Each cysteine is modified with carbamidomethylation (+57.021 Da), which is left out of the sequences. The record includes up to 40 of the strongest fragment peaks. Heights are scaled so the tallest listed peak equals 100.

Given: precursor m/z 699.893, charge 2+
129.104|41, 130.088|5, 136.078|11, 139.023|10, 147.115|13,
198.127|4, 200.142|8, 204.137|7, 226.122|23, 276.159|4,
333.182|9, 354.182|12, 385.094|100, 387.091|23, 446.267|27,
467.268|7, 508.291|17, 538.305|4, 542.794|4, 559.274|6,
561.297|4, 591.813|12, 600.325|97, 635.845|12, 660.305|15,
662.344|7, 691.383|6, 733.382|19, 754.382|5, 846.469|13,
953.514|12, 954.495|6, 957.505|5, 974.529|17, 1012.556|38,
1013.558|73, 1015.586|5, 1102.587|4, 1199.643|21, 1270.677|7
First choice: KAPQQIATDLGEK
Chance of being right: 99%
Modified residues: none
Monoisotopic mass: 1397.7514 Da
Explained intensity: 56%
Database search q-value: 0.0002
Species: Carnobacterium divergens
Fragment matches: 129.104 = y1-18, 130.088 = y1-17, 147.115 = y1, 198.127 = int. PQ-28, 200.142 = b2, 226.122 = int. PQ, 276.159 = y2, 333.182 = y3, 354.182 = int. PQQ, 446.267 = y4, 467.268 = int. PQQI, 538.305 = int. PQQIA, 542.794 = y10-18^2, 561.297 = y5, 591.813 = y11-17^2, 600.325 = y11^2, 635.845 = y12^2, 662.344 = y6, 691.383 = precursor-17^2, 733.382 = y7, 846.469 = y8, 953.514 = b9, 957.505 = y9-17, 974.529 = y9, 1102.587 = y10, 1199.643 = y11, 1270.677 = y12

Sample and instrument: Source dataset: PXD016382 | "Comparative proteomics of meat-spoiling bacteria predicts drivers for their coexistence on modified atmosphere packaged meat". Conditions of this sample: material: bacterial cells; medium: meat simulation medium; time: exponential growth phase. The proteins were cleaved with trypsin. MS instrument: Q Exactive HF-X | fragmentation: HCD.